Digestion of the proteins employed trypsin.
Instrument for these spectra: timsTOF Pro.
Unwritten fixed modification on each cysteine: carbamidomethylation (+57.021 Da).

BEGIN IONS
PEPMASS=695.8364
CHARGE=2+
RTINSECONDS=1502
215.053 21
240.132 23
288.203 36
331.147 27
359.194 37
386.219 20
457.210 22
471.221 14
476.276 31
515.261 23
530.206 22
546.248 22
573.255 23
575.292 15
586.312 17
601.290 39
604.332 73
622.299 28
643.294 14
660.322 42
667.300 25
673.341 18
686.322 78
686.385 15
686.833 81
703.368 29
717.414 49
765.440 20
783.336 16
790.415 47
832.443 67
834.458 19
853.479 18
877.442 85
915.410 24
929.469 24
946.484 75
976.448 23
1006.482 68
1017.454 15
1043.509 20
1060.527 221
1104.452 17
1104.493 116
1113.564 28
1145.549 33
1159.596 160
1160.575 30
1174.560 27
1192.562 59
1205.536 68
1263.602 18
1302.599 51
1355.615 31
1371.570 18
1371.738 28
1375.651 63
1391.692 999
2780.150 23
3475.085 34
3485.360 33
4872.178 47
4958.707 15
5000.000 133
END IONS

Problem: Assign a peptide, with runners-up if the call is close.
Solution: ACVNNDLQTVEK [0.99]

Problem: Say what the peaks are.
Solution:
b3: 331.147
internal NDLQ: 471.221
y4: 476.276
y5-H2O: 586.312
y5: 604.332
y11²⁺: 660.322
precursor-H2O²⁺: 686.833
y6: 717.414
y7: 832.443
b8: 915.410
y8-NH3: 929.469
y8: 946.484
y9-NH3: 1043.509
y9: 1060.527
y10: 1159.596
y11-NH3: 1302.599

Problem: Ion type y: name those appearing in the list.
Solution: y4, y5, y6, y7, y8, y9, y10 and y11.

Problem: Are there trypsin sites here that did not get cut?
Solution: No missed sites.

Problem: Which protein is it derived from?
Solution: K Homology domain-containing protein (XAT740_LOCUS23484, A0A814W580, Adineta ricciae), residues 180 to 191 (other genes whose proteins hold it: 6).

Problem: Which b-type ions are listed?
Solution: b3 and b8.